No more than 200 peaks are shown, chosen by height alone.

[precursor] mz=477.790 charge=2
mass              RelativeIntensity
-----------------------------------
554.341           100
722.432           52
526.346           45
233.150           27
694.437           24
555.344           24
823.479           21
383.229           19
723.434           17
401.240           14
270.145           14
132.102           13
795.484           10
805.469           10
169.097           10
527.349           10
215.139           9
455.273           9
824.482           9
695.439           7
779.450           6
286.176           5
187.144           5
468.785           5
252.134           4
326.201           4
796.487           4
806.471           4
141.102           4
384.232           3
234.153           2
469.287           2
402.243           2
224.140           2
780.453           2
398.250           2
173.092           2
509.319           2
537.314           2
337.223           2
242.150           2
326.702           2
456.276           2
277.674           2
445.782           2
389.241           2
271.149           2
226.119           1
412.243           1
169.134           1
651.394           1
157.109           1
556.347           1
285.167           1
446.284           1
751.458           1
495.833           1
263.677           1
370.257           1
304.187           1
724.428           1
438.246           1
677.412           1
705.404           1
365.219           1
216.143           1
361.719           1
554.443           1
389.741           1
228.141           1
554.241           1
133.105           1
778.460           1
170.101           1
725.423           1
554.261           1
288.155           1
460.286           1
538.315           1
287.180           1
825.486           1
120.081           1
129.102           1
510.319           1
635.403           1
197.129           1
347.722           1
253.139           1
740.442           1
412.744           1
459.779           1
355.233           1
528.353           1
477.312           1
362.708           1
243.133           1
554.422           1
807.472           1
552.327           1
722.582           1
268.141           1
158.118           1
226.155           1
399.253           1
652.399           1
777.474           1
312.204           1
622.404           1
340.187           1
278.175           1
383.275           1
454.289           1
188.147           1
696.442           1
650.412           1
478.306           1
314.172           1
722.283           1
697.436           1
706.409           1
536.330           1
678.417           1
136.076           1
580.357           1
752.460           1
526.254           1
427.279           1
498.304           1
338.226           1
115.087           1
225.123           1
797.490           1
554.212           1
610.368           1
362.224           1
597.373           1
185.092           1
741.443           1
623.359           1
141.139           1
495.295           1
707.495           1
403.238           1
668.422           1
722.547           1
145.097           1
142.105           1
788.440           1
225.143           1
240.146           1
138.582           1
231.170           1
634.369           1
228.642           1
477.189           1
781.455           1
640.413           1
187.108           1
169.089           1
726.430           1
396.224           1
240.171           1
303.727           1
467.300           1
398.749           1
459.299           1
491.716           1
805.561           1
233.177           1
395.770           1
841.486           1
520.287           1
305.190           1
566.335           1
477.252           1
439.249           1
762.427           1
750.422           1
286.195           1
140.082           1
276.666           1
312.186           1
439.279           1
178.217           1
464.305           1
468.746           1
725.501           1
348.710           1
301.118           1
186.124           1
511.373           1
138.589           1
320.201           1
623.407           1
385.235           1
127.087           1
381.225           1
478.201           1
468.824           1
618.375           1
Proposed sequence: RQLGVPATI 99%
Modifications: none; Formula: C42H75N13O12; Intensity explained: 90%; Bonds covered: 7 of 8; Protein: L-serine dehydratase/L-threonine deaminase (SDS, P20132); Species: Homo sapiens
Fragment matches: 132.102 (y1); 133.105 (y1 isotope); 141.102 (int. PA-CO); 142.105 (int. PA-CO isotope); 145.097 (int. AT-CO); 169.097 (int. PA); 169.134 (int. VP-CO); 170.101 (int. PA isotope); 173.092 (int. AT); 197.129 (int. VP); 215.139 (y2-H2O); 216.143 (y2-H2O isotope); 228.141 (b4(2+)); 228.642 (b4(2+) isotope); 233.150 (y2); 234.153 (y2 isotope); 242.150 (int. QL); 252.134 (int. PAT-H2O); 253.139 (int. PAT-H2O isotope); 268.141 (b2-NH3); 270.145 (int. PAT); 271.149 (int. PAT isotope); 277.674 (b5(2+)); 278.175 (b5(2+) isotope); 285.167 (b2); 286.176 (y3-H2O); 287.180 (y3-H2O isotope); 304.187 (y3); 305.190 (y3 isotope); 326.201 (b6(2+)); 326.702 (b6(2+) isotope); 361.719 (b7(2+)); 362.224 (b7(2+) isotope); 370.257 (a3); 381.225 (b3-NH3); 383.229 (y4-H2O); 384.232 (y4-H2O isotope); 385.235 (y4-H2O 2nd isotope); 398.250 (b3); 399.253 (b3 isotope); 401.240 (y4); 402.243 (y4 isotope); 403.238 (b8-H2O(2+)); 412.243 (b8(2+)); 412.744 (b8(2+) isotope); 427.279 (a4); 438.246 (b4-NH3); 439.249 (b4-NH3 isotope); 455.273 (b4); 456.276 (b4 isotope); 468.785 (prec-H2O(2+)); 469.287 (prec-H2O(2+) isotope); 526.346 (a5); 527.349 (a5 isotope); 528.353 (a5 2nd isotope); 536.330 (b5-H2O); 537.314 (b5-NH3); 538.315 (b5-NH3 isotope); 554.341 (b5); 555.344 (b5 isotope); 556.347 (b5 2nd isotope); 634.369 (b6-NH3); 651.394 (b6); 652.399 (b6 isotope); 694.437 (a7); 695.439 (a7 isotope); 696.442 (a7 2nd isotope); 705.404 (b7-NH3); 706.409 (b7-NH3 isotope); 722.432 (b7); 723.434 (b7 isotope); 795.484 (a8); 796.487 (a8 isotope); 797.490 (a8 2nd isotope); 805.469 (b8-H2O); 806.471 (b8-H2O isotope); 807.472 (b8-H2O 2nd isotope); 823.479 (b8); 824.482 (b8 isotope); 825.486 (b8 2nd isotope)

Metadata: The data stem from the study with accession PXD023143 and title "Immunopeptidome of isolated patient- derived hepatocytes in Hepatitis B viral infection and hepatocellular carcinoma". The biological source of the sample is Homo sapiens. The sample: extract: HLA-I bound peptides (immunoprecipitation). Protease: none. For these measurements the instrument was Orbitrap Fusion Lumos and fragmentation was done by HCD.